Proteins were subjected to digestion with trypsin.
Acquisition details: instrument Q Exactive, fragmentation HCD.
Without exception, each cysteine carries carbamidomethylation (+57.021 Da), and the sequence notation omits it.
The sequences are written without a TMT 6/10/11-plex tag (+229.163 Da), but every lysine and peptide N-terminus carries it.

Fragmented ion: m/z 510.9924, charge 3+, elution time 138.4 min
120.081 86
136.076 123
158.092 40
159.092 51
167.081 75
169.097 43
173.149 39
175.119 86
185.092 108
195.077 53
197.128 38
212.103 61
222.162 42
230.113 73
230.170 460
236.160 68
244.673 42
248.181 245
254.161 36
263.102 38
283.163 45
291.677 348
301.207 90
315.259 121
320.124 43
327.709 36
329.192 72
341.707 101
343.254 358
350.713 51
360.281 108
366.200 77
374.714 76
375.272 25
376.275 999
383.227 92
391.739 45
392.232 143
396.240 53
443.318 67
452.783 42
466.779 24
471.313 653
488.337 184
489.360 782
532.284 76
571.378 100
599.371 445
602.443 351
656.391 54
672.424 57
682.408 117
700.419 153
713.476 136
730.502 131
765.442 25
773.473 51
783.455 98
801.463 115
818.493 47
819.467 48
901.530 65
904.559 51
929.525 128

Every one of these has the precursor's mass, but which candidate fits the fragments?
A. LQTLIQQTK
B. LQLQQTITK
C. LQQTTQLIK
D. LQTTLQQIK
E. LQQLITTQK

Choice C (LQQTTQLIK). How many b and y ions does each candidate match? 3 for A, 3 for B, 10 for C, 4 for D and 4 for E.

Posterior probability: 0.99
Matched peaks: y1 +K 376.275, y2 +I 489.360, y3 +L 602.443, y4 +Q 730.502, b1 +L 343.254, b2 +Q 471.313, b3 +Q 599.371, b4 +T 700.419, b5 +T 801.463, b6 +Q 929.525, y4-17 713.476, b4-18 682.408, b5-18 783.455, a1 315.259, a2 443.318, a3 571.378, a4 672.424, a5 773.473, a6 901.530, int(QT-18) 212.103, int(QT) 230.113, tag ion 230.170